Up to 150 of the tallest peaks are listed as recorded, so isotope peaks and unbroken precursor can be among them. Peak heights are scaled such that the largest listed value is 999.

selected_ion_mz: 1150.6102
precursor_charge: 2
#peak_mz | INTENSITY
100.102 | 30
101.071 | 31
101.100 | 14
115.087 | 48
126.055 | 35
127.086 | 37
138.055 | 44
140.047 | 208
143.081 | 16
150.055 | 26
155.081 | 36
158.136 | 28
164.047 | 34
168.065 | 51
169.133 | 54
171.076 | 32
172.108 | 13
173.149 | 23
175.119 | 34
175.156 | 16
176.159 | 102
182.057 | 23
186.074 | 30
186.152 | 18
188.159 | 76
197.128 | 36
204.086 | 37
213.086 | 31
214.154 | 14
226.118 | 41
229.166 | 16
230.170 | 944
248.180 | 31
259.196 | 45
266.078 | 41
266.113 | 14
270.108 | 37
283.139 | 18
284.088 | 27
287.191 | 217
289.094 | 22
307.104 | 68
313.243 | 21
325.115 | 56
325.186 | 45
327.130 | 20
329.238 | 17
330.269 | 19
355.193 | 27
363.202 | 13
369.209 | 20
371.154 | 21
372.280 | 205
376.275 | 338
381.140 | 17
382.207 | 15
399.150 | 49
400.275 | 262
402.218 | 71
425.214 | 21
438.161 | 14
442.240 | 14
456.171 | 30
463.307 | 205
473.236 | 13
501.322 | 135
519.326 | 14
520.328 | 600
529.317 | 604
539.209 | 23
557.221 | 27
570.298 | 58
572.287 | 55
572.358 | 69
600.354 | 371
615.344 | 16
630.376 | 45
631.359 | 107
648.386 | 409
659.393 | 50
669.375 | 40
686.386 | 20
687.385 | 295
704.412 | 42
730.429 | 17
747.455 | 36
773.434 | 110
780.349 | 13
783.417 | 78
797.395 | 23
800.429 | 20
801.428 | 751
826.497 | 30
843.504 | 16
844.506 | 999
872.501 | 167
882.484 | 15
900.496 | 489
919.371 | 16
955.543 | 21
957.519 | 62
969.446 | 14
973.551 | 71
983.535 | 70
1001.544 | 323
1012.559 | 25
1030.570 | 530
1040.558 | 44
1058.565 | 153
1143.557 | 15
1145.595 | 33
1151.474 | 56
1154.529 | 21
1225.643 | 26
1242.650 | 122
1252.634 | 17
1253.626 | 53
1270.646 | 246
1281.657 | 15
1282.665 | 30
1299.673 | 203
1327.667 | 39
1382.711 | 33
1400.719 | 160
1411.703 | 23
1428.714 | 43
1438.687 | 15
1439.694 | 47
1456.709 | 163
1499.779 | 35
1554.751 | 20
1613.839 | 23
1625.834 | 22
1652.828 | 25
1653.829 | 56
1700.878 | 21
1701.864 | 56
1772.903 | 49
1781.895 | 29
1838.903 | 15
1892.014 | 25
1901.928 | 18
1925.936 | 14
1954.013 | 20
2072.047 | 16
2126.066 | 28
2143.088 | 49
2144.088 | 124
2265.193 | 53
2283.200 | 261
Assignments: 376.275 is y1+, 463.307 is y2+, 520.328 is y3+, 648.386 is y4+, 747.455 is y5+, 844.506 is y6+, 973.551 is y7+, 1030.570 is y8+, 1145.595 is y9+, 1242.650 is y10+, 1299.673 is y11+, 1400.719 is y12+, 1499.779 is y13+, 1613.839 is y14+, 287.191 is b1+, 400.275 is b2+, 529.317 is b3+, 600.354 is b4+, 687.385 is b5+, 801.428 is b6+, 900.496 is b7+, 1001.544 is b8+, 1058.565 is b9+, 1270.646 is b11+, 1327.667 is b12+, 1456.709 is b13+, 1652.828 is b15+, 630.376 is y4-H2O+, 631.359 is y4-NH3+, 730.429 is y5-NH3+, 826.497 is y6-H2O+, 955.543 is y7-H2O+, 1012.559 is y8-H2O+, 1281.657 is y11-H2O+, 1382.711 is y12-H2O+, 669.375 is b5-H2O+, 783.417 is b6-H2O+, 882.484 is b7-H2O+, 983.535 is b8-H2O+, 1040.558 is b9-H2O+, 1252.634 is b11-H2O+, 1253.626 is b11-NH3+, 1438.687 is b13-H2O+, 1439.694 is b13-NH3+, 259.196 is a1+, 372.280 is a2+, 501.322 is a3+, 572.358 is a4+, 659.393 is a5+, 773.434 is a6+, 872.501 is a7+, 1428.714 is a13+, 127.086 is int. GP-CO, 155.081 is int. GP, 169.133 is int. PV-CO, 197.128 is int. PV, 213.086 is int. PD, 270.108 is int. GPD, 325.186 is int. PVQ, 327.130 is int. GPDG, 371.154 is int. TGPD, 382.207 is int. PVQG, 399.150 is int. PDGE, 101.071 is imm. Q, 230.170 is cleaved tag
Putative peptide: [+229.1629]-GLEASNVTGPDGEPVQGSK[+229.1629]
How sure: very high
Mods: a TMT 6/10/11-plex tag on the N-terminus and a TMT 6/10/11-plex tag on K19 | Error: -0.1 ppm | Protein match: CSD domain-containing protein (NEMVEDRAFT_v1g104083, A7S475) | Taxon: Nematostella vectensis

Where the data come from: The sample originates from Nematostella vectensis. Sample details: material: decellularized mesoglea (extracellular matrix). The protease here was trypsin. Instrument: Q Exactive.